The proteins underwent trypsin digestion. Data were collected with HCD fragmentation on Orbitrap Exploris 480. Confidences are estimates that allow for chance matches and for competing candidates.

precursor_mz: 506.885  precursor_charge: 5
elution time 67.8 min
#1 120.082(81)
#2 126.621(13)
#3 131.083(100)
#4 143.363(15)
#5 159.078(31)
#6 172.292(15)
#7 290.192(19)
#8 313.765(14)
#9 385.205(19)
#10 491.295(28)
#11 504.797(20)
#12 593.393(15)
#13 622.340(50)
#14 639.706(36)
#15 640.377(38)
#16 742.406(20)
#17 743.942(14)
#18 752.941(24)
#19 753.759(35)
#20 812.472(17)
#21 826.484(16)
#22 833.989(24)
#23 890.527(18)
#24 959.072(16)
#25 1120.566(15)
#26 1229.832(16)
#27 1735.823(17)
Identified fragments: 131.083 -> a2 | 120.082 -> immonium F | 622.340 -> y5 | 639.706 -> y16³⁺ | 753.759 -> y19³⁺ | 159.078 -> b2 | 491.295 -> y4 | 833.989 -> y14²⁺ | 385.205 -> y6²⁺ | 890.527 -> y15²⁺
ID: SALNEVHLVVMRLLSVFMSRTK [90%]
PTMs: none | Chemical formula: C112H192N32O30S2 | Cleavages seen: 8 of 21 | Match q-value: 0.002 | Order not fixed by the main ion series: S1-A2, N4-V6, V9-V16, S19-K22